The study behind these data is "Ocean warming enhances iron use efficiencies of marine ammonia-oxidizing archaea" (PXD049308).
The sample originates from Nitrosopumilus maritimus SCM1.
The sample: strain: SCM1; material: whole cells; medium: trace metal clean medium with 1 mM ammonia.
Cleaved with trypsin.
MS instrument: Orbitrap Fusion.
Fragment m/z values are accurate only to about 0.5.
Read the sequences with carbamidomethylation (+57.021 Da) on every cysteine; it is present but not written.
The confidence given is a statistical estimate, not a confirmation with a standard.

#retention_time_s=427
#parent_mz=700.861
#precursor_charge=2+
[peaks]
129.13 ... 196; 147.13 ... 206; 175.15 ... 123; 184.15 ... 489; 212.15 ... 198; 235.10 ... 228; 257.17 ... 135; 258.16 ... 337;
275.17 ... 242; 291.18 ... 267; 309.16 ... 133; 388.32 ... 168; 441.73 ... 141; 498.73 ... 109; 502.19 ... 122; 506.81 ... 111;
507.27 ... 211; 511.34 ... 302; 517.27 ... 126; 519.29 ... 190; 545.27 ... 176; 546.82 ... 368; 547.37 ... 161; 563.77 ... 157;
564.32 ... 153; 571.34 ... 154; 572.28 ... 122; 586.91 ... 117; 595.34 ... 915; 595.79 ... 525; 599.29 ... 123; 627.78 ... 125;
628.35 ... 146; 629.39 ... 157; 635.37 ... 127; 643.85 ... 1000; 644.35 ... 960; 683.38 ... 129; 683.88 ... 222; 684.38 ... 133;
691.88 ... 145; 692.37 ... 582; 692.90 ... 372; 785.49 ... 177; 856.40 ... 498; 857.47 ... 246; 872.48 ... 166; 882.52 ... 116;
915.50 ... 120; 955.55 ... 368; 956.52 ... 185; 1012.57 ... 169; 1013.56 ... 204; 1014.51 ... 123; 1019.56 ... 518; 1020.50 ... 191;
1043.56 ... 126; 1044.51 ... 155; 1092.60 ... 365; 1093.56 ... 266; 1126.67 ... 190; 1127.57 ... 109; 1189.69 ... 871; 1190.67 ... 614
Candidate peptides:
#1 NPPHVAHEMLQK - very high
Modifications: none | Elemental formula: C61H97N19O17S | Explained intensity: 58% | Bond coverage: 10 of 11 | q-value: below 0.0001 | Protein match: Sulfate adenylyltransferase (sat, A9A541) | Residues the ladder does not order: H7-E8
Identified fragments: 129.13 y1-H2O; 147.13 y1; 184.15 a2; 212.15 b2; 257.17 y2-H2O; 258.16 y2-NH3; 275.17 y2; 291.18 b3-H2O; 309.16 b3; 388.32 y3; 517.27 a5; 519.29 y4; 545.27 b5; 546.82 y9^2; 595.34 y10^2; 599.29 b6-NH3; 643.85 y11^2; 691.88 p-H2O^2; 785.49 y6; 856.40 y7; 857.47 y7 isotope; 882.52 b8; 955.55 y8; 956.52 y8 isotope; 1013.56 b9; 1014.51 b9 isotope; 1092.60 y9; 1093.56 y9 isotope; 1126.67 b10; 1127.57 b10 isotope; 1189.69 y10; 1190.67 y10 isotope